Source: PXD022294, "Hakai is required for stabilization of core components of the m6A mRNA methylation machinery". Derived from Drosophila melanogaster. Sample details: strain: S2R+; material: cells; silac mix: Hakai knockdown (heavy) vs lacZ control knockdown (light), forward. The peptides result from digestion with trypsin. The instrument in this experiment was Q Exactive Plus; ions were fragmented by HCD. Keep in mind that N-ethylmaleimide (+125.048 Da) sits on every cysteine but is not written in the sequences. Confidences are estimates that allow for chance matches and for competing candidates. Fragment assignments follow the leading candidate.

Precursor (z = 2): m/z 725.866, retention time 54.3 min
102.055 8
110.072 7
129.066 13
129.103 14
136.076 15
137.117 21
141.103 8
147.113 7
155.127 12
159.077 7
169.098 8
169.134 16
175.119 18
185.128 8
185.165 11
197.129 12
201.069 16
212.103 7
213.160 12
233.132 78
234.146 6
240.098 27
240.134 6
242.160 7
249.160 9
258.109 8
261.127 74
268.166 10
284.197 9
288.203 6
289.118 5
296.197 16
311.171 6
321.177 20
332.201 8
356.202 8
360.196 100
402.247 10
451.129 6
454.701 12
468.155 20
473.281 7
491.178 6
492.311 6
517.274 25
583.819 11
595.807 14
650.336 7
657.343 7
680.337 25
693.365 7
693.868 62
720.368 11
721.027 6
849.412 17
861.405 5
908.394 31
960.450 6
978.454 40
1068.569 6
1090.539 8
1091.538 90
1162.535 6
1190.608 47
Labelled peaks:
  155.127 y1
  242.160 y2
  356.202 y3
  492.311 y4
  720.368 y5
  849.412 y6
  978.454 y7
  1091.538 y8
  1190.608 y9
  595.807 y9^2
  261.127 b2
  360.196 b3
  473.281 b4
  137.117 y1-H2O
  960.450 y7-H2O
  197.129 b2-CH4SO
  296.197 b3-CH4SO
  233.132 a2
  332.201 a3
  693.868 prec-CH4SO^2
  185.165 int(LV-CO)
  213.160 int(LV)
  102.055 imm(E)
Best hit: M(ox)LVIEECK(+8)NSK(+8) (prob. 99%)
Modifications: oxidation on M1, a heavy SILAC label on K8 and a heavy SILAC label on K11 | Elemental formula: C48[13C]12H103N11[15N]4O21S2 | Matched intensity: 59% | Cleavages seen: 9 of 10 | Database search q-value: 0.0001 | Observed mass: 1449.717 Da